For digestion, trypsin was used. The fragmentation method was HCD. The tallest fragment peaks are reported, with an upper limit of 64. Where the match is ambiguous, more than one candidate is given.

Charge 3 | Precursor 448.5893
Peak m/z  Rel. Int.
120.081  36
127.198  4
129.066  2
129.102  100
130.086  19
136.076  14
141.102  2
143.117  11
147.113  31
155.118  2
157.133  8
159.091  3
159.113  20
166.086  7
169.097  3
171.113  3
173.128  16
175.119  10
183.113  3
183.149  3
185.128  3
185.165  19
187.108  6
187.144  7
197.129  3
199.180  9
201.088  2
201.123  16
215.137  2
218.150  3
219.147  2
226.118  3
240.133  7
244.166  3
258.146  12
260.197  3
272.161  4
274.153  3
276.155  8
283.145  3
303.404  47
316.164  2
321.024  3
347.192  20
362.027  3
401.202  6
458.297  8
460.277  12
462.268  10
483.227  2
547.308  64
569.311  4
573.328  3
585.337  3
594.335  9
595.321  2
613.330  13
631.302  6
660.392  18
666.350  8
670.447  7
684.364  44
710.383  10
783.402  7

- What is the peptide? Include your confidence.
  KQALDGAISLAEK
ID confidence: 99%

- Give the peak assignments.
  129.102 (y1-H2O), 547.308 (y5), 684.364 (b7), 120.081 (b2-H2O++), 147.113 (y1), 347.192 (y3), 130.086 (y1-NH3), 660.392 (y6), 173.128 (int IS-CO), 201.123 (int IS), 613.330 (b6), 258.146 (y2-H2O), 460.277 (y4), 157.133 (int AL-CO), 276.155 (y2), 666.350 (b7-H2O), 240.133 (b2-NH3), 401.202 (int SLAE), 272.161 (int AIS), 585.337 (a6), 185.128 (int AL), 183.113 (int IS-H2O), 129.066 (int GA), 201.088 (int AE), 595.321 (b6-H2O)

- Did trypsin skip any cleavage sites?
  Missed after K1; count 1.

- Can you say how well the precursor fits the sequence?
  Computed m/z 448.5892, giving +0.3 ppm error.

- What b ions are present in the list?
  b6 and b7.

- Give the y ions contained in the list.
  y1, y2, y3, y4, y5 and y6.